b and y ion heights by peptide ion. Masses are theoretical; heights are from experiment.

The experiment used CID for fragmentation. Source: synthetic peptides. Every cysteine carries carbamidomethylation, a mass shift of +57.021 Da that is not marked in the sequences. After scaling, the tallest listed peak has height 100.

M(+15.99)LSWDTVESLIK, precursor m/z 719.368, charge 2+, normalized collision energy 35
260.1969 : 3 <y2>; 261.1267 : 27 <b2>; 348.1588 : 12 <b3>; 373.2809 : 3 <y3>; 395.2395 : 1 <y7^2>
460.3130 : 17 <y4>; 534.2381 : 3 <b4>; 589.3086 : 24 <y10^2>; 589.3555 : 24 <y5>; 649.2650 : 13 <b5>
688.4240 : 11 <y6>; 750.3127 : 3 <b6>; 789.4716 : 20 <y7>; 849.3811 : 5 <b7>; 904.4986 : 48 <y8>
978.4237 : 8 <b8>; 1065.4557 : 1 <b9>; 1090.5779 : 68 <y9>; 1177.6100 : 100 <y10>; 1178.5398 : 25 <b10>
1290.6940 : 3 <y11>; 1291.6239 : 9 <b11>

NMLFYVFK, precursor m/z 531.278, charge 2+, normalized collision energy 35
246.0907 : 29 <b2>; 294.1812 : 4 <y2>; 352.1943 : 1 <y5^2>; 359.1747 : 28 <b3>; 393.2496 : 3 <y3>
408.7364 : 1 <y6^2>; 474.2566 : 4 <y7^2>; 506.2432 : 6 <b4>; 556.3130 : 11 <y4>; 669.3065 : 1 <b5>
703.3813 : 50 <y5>; 768.3749 : 3 <b6>; 816.4655 : 100 <y6>; 915.4433 : 1 <b7>; 947.5059 : 1 <y7>

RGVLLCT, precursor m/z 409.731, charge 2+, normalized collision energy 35
120.0655 : 11 <y1>; 214.1299 : 1 <b2>; 270.1868 : 1 <b5^2>; 280.0962 : 46 <y2>; 313.1983 : 2 <b3>
350.2021 : 75 <b6^2>; 393.1802 : 13 <y3>; 426.2823 : 13 <b4>; 506.2643 : 3 <y4>; 539.3664 : 52 <b5>
605.3327 : 1 <y5>; 699.3970 : 100 <b6>

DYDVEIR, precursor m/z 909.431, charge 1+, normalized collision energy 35
279.0975 : 1 <b2>; 288.2030 : 16 <y2>; 394.1245 : 4 <b3>; 417.2456 : 1 <y3>; 493.1929 : 2 <b4>
516.3140 : 63 <y4>; 622.2355 : 6 <b5>; 631.3409 : 5 <y5>; 735.3196 : 3 <b6>; 794.4043 : 100 <y6>

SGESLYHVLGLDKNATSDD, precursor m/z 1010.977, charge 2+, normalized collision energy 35
336.1038 : 1 <y3>; 361.1354 : 1 <b4>; 437.1514 : 4 <y4>; 474.2195 : 2 <b5>; 508.1885 : 3 <y5>
518.2331 : 1 <y10^2>; 522.2615 : 1 <b10^2>; 622.2314 : 4 <y6>; 624.3093 : 1 <y12^2>; 636.3170 : 1 <b12^2>
637.2828 : 4 <b6>; 692.8388 : 3 <y13^2>; 700.3644 : 7 <b13^2>; 750.3264 : 26 <y7>; 757.3859 : 14 <b14^2>
774.3417 : 25 <b7>; 774.3704 : 25 <y14^2>; 792.9045 : 25 <b15^2>; 830.9125 : 4 <y15^2>; 843.4283 : 17 <b16^2>
865.3534 : 30 <y8>; 873.4101 : 58 <b8>; 874.4285 : 47 <y16^2>; 886.9443 : 13 <b17^2>; 938.9498 : 5 <y17^2>
944.4578 : 100 <b18^2>; 967.4605 : 4 <y18^2>; 978.4374 : 8 <y9>; 986.4942 : 52 <b9>; 1035.4589 : 40 <y10>
1043.5156 : 18 <b10>; 1148.5430 : 43 <y11>; 1156.5997 : 41 <b11>; 1247.6113 : 20 <y12>; 1271.6266 : 36 <b12>
1384.6703 : 25 <y13>; 1399.7216 : 12 <b13>; 1513.7645 : 3 <b14>; 1547.7336 : 9 <y14>; 1584.8016 : 7 <b15>
1660.8177 : 1 <y15>; 1685.8494 : 1 <b16>; 1747.8497 : 1 <y16>; 1933.9138 : 1 <y18>